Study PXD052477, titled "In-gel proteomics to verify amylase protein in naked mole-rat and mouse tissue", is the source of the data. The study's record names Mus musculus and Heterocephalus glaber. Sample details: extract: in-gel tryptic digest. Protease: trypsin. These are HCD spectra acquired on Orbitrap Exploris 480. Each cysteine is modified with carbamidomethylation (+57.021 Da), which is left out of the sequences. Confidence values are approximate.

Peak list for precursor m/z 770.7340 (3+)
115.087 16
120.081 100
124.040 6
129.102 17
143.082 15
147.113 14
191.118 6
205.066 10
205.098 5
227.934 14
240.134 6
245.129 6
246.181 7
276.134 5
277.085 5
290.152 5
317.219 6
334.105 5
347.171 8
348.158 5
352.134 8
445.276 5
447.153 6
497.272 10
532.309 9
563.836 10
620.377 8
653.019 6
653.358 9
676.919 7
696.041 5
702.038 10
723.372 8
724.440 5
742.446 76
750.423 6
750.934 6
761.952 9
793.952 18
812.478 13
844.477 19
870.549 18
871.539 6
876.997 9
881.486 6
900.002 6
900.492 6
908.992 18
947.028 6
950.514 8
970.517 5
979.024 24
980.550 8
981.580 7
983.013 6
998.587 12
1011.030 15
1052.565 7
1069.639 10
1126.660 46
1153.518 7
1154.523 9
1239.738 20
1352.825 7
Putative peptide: AAFGM(+15.99)ETSM(+15.99)LLGAQKPLSQAVK [0.99]
PTMs: oxidation on M5 and oxidation on M9
Monoisotopic mass: 2309.1759 Da
Bonds covered: 17 of 21
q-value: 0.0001
Order not fixed by the main ion series: S8-M9, A13-Q14, P16-L17
Peak assignments:
* 115.09 = a2
* 120.08 = imm F
* 129.10 = y1-18
* 143.08 = b2
* 147.11 = y1
* 205.07 = internal GM(+15.99)
* 205.10 = internal FG
* 246.18 = y2
* 276.13 = internal AFG
* 277.09 = internal M(+15.99)E
* 290.15 = b3
* 317.22 = y3
* 334.11 = internal GM(+15.99)E
* 347.17 = b4
* 348.16 = internal SM(+15.99)L
* 352.13 = internal FGM(+15.99)
* 445.28 = y4
* 497.27 = internal PLSQA
* 532.31 = y5
* 563.84 = y11^2+
* 620.38 = y12^2+
* 676.92 = y13^2+
* 723.37 = y20^3+
* 724.44 = y7-18
* 742.45 = y7
* 761.95 = y15-64^2+
* 793.95 = y15^2+
* 812.48 = y16-64^2+
* 844.48 = y16^2+
* 870.55 = y8
* 877.00 = y17-64^2+
* 900.00 = y17-18^2+
* 900.49 = y17-17^2+
* 908.99 = y17^2+
* 979.02 = y19-64^2+
* 981.58 = y9-17
* 1011.03 = y19^2+
* 1069.64 = y10
* 1126.66 = y11
* 1239.74 = y12
* 1352.83 = y13